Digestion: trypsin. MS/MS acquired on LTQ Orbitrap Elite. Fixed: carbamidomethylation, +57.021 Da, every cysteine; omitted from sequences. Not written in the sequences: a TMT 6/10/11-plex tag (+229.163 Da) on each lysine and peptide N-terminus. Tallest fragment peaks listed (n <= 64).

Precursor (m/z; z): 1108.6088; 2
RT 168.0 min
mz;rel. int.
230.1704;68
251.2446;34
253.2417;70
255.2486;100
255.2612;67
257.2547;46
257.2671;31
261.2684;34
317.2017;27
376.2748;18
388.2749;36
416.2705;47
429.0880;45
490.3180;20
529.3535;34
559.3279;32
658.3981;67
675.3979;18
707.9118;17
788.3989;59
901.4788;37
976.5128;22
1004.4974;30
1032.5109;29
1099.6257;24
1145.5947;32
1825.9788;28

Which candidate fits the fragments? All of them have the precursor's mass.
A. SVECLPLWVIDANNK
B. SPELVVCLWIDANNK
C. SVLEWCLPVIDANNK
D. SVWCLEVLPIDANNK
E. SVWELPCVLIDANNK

C
b and y ions matched in the spectrum: 5 for A, 4 for B, 9 for C, 6 for D and 5 for E.

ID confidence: near certain, 99%
Ion assignments:
- 230.1704: tag ion
- 658.3981: b4
- 416.2705: b2
- 388.2749: a2
- 529.3535: b3
- 1004.4974: b6
- 317.2017: b1
- 1099.6257: y8
- 976.5128: a6
- 490.3180: y2
- 376.2748: y1
- 675.3979: y4